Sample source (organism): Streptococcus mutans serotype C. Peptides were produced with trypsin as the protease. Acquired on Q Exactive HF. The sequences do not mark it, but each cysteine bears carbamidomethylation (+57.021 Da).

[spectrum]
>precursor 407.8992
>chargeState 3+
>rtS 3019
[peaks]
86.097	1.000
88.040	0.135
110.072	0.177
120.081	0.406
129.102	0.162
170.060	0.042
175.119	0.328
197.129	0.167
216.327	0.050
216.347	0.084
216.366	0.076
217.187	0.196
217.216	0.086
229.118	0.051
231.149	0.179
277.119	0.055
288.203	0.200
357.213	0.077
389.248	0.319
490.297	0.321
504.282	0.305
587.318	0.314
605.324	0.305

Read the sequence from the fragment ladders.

Precursor m/z 407.8992 at 3+ works out to 1220.676 Da neutral mass.

Start at 19.018 (water plus a proton) and follow the y series from the C-terminus:
y1 175.119: +156.101 = R
y2 288.203: +113.084 = L/I
y3 389.248: +101.045 = T
y4 490.297: +101.049 = T
y5 605.324: +115.027 = D
Last y ion to whole peptide (MH+): 616.36 = a stretch of undetermined residues

Here is the b series, read from the N-terminus and starting from a proton (1.007):
b? 357.213: +356.206 = a stretch of undetermined residues
b? 504.282: +147.069 = F

Across the two ladders, b 504.282 to the complement of y 605.324: 113.08 = L/I

These singly charged ions give only part of the sequence: {356.206}FLDTTLR. Mass does not tell L from I, so L stands for either.

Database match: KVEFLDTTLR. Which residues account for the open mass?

KVE weighs 356.206, for the gap of 356.206.
The whole peptide comes to 1220.676 Da, against 1220.676 measured.

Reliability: very strong
Annotation:
ion	m/z
y1	175.12
y2	288.20
y3	389.25
y4	490.30
y5	605.32
b3	357.21
b4	504.28
y5-H2O	587.32
int. VE	229.12
int. EF	277.12
L/I immonium	86.10
D immonium	88.04
F immonium	120.08